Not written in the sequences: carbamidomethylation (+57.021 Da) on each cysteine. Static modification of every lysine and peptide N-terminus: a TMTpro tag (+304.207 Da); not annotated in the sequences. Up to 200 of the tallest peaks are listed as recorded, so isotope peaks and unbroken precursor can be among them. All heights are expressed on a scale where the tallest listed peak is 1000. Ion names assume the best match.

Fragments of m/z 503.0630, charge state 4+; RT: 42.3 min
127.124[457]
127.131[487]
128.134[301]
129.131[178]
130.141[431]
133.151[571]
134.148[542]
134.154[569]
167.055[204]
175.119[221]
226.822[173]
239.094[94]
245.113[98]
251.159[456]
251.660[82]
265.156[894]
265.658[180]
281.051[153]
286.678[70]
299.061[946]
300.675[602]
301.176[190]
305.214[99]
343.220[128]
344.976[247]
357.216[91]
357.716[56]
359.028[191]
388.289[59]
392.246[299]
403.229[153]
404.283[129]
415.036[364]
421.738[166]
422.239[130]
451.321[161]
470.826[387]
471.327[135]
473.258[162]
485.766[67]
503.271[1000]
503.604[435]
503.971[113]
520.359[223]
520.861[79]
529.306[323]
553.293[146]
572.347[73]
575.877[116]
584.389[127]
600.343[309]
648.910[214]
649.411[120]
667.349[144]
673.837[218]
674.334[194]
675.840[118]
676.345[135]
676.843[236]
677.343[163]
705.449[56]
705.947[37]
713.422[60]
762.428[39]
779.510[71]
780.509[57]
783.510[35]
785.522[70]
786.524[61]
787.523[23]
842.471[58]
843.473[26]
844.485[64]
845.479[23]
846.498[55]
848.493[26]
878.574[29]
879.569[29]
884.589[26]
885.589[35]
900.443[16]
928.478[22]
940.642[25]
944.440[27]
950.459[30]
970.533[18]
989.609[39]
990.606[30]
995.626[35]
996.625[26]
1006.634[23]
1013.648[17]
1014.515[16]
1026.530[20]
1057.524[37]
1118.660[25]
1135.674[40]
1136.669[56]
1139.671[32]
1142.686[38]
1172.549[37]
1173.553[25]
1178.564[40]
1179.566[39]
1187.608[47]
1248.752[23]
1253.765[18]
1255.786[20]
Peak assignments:
mz,ion
451.321,y1 +K
940.642,y3 +GK
470.826,y3^2
520.359,y4^2 +V
584.389,y5^2 +Q
648.910,y6^2 +E
705.449,y7^2 +I
392.246,b1 +S
529.306,b2 +H
265.156,b2^2
600.343,b3 +A
300.675,b3^2
713.422,b4 +I
357.216,b4^2
842.471,b5 +E
421.738,b5^2
970.533,b6 +Q
485.766,b6^2
575.877,y5-NH3^2
572.347,a3
305.214,tag ion
127.124,reporter ion
127.131,reporter ion
128.134,reporter ion
129.131,reporter ion
130.141,reporter ion
133.151,reporter ion
134.148,reporter ion
134.154,reporter ion
265.658,b2^2 isotope
301.176,b3^2 isotope
357.716,b4^2 isotope
422.239,b5^2 isotope
471.327,y3^2 isotope
520.861,y4^2 isotope
649.411,y6^2 isotope
705.947,y7^2 isotope
843.473,b5 isotope
Likeliest peptide: SHAIEQVGKK
Reliability: high
Runners-up: -
Modifications: only the fixed ones
Cleavages seen: 8 of 9
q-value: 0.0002
Order not shown by the fragments: G8-K9

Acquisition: Cleaved with trypsin. Mass spectrometer: Orbitrap Fusion Lumos.